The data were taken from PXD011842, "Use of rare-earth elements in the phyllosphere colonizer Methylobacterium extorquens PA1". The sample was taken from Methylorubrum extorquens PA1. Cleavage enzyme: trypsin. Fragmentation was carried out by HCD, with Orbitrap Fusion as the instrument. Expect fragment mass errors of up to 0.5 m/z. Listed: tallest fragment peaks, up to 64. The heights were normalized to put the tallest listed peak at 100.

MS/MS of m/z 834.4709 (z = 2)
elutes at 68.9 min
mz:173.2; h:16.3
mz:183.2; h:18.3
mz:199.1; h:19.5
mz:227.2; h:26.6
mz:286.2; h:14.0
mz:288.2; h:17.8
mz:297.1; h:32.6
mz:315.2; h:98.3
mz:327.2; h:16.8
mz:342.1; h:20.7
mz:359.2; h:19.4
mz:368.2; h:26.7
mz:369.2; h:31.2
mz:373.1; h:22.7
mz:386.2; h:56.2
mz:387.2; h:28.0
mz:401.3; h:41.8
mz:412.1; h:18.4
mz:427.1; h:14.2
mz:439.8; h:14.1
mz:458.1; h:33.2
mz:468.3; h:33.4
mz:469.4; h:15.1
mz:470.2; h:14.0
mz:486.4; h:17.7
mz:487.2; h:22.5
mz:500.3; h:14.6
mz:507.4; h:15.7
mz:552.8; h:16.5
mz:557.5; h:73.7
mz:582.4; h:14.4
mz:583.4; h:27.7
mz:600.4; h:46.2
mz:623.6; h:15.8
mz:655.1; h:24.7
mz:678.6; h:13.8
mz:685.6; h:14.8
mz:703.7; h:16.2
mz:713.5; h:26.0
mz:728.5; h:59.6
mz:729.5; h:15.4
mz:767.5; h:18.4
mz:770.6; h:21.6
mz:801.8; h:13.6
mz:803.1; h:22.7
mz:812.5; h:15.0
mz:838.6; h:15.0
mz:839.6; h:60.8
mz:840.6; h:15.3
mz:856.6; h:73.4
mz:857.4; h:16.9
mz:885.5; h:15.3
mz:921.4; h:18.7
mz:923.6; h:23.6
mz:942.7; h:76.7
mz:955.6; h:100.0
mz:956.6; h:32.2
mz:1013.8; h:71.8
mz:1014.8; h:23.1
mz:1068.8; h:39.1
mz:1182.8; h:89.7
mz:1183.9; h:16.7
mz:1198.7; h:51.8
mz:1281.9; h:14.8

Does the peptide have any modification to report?
No, there is none to report.

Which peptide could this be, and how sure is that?
LGDTVNLVQGALTAPAK (confidence 99%)

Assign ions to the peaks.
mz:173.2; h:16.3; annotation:?
mz:183.2; h:18.3; annotation:?
mz:199.1; h:19.5; annotation:?
mz:227.2; h:26.6; annotation:?
mz:286.2; h:14.0; annotation:b3
mz:288.2; h:17.8; annotation:?
mz:297.1; h:32.6; annotation:?
mz:315.2; h:98.3; annotation:y3
mz:327.2; h:16.8; annotation:?
mz:342.1; h:20.7; annotation:?
mz:359.2; h:19.4; annotation:a4
mz:368.2; h:26.7; annotation:y4-H2O
mz:369.2; h:31.2; annotation:b4-H2O
mz:373.1; h:22.7; annotation:?
mz:386.2; h:56.2; annotation:y4
mz:387.2; h:28.0; annotation:?
mz:401.3; h:41.8; annotation:?
mz:412.1; h:18.4; annotation:?
mz:427.1; h:14.2; annotation:?
mz:439.8; h:14.1; annotation:?
mz:458.1; h:33.2; annotation:?
mz:468.3; h:33.4; annotation:b5-H2O
mz:469.4; h:15.1; annotation:?
mz:470.2; h:14.0; annotation:?
mz:486.4; h:17.7; annotation:b5
mz:487.2; h:22.5; annotation:y5
mz:500.3; h:14.6; annotation:?
mz:507.4; h:15.7; annotation:?
mz:552.8; h:16.5; annotation:?
mz:557.5; h:73.7; annotation:?
mz:582.4; h:14.4; annotation:b6-H2O or y6-H2O
mz:583.4; h:27.7; annotation:b6-NH3 or y6-NH3
mz:600.4; h:46.2; annotation:y6 or b6
mz:623.6; h:15.8; annotation:?
mz:655.1; h:24.7; annotation:?
mz:678.6; h:13.8; annotation:?
mz:685.6; h:14.8; annotation:a7
mz:703.7; h:16.2; annotation:?
mz:713.5; h:26.0; annotation:b7
mz:728.5; h:59.6; annotation:y8
mz:729.5; h:15.4; annotation:y8 13C
mz:767.5; h:18.4; annotation:?
mz:770.6; h:21.6; annotation:?
mz:801.8; h:13.6; annotation:?
mz:803.1; h:22.7; annotation:?
mz:812.5; h:15.0; annotation:b8
mz:838.6; h:15.0; annotation:y9-H2O
mz:839.6; h:60.8; annotation:?
mz:840.6; h:15.3; annotation:?
mz:856.6; h:73.4; annotation:y9
mz:857.4; h:16.9; annotation:y9 13C
mz:885.5; h:15.3; annotation:?
mz:921.4; h:18.7; annotation:?
mz:923.6; h:23.6; annotation:b9-NH3
mz:942.7; h:76.7; annotation:?
mz:955.6; h:100.0; annotation:y10
mz:956.6; h:32.2; annotation:y10 13C
mz:1013.8; h:71.8; annotation:?
mz:1014.8; h:23.1; annotation:?
mz:1068.8; h:39.1; annotation:y11
mz:1182.8; h:89.7; annotation:y12
mz:1183.9; h:16.7; annotation:y12 13C
mz:1198.7; h:51.8; annotation:?
mz:1281.9; h:14.8; annotation:y13